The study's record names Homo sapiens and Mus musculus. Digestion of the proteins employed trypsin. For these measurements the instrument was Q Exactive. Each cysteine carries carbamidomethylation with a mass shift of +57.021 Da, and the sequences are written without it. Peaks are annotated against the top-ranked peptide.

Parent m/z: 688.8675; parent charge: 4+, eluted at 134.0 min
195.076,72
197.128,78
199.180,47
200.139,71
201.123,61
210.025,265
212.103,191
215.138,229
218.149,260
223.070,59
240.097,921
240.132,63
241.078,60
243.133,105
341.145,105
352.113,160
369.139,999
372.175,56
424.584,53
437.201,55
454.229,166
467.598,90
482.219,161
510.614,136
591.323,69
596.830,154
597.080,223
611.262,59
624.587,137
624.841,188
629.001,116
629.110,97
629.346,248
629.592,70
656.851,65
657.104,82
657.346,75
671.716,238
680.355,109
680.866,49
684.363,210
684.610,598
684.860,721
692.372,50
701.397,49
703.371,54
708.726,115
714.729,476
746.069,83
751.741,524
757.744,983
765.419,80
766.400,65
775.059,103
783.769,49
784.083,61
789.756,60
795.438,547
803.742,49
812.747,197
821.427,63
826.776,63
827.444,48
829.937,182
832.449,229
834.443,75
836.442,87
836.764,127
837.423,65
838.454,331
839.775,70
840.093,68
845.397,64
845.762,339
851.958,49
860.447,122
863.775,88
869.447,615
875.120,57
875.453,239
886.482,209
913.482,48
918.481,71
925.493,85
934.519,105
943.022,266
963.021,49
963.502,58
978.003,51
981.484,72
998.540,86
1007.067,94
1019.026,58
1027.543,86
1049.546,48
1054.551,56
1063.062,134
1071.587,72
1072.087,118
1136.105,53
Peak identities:
m/z 218.149: y2
m/z 424.584: y11+++
m/z 467.598: y12+++
m/z 765.419: y13++
m/z 510.614: y13+++
m/z 829.937: y14++
m/z 886.482: y15++
m/z 591.323: y15+++
m/z 943.022: y16++
m/z 1007.067: y17++
m/z 671.716: y17+++
m/z 1071.587: y18++
m/z 714.729: y18+++
m/z 1136.105: y19++
m/z 757.744: y19+++
m/z 795.438: y20+++
m/z 596.830: y20++++
m/z 838.454: y21+++
m/z 240.097: b2
m/z 369.139: b3
m/z 482.219: b4
m/z 611.262: b5
m/z 981.484: b8
m/z 775.059: b19+++
m/z 812.747: b20+++
m/z 845.762: b21+++
m/z 869.447: b22+++
m/z 200.139: y2-H2O
m/z 201.123: y2-NH3
m/z 692.372: y12-NH3++
m/z 821.427: y14-NH3++
m/z 934.519: y16-NH3++
m/z 1063.062: y18-NH3++
m/z 223.070: b2-NH3
m/z 352.113: b3-NH3
m/z 212.103: a2
m/z 341.145: a3
m/z 454.229: a4
m/z 684.363: precursor-H2O++++
m/z 684.610: precursor-NH3++++
m/z 215.138: EI-CO internal
m/z 243.133: EI internal
m/z 372.175: EIE internal
m/z 597.080: y20++++ isotope
m/z 684.860: precursor-NH3++++ isotope
m/z 1072.087: y18++ isotope
Match: (pyro)-QQEIEEKLIEEETARRVEELVAK, near certain, 99%
Modified residues: cyclisation to pyroglutamate on the N-terminus; Chemical formula: C118H198N32O43; Calculated monoisotopic mass: 2751.4291 Da; Precursor mass error: +4.3 ppm; Measured neutral mass: 2751.441 Da; Order taken from the database: Q1-Q2, T13-E19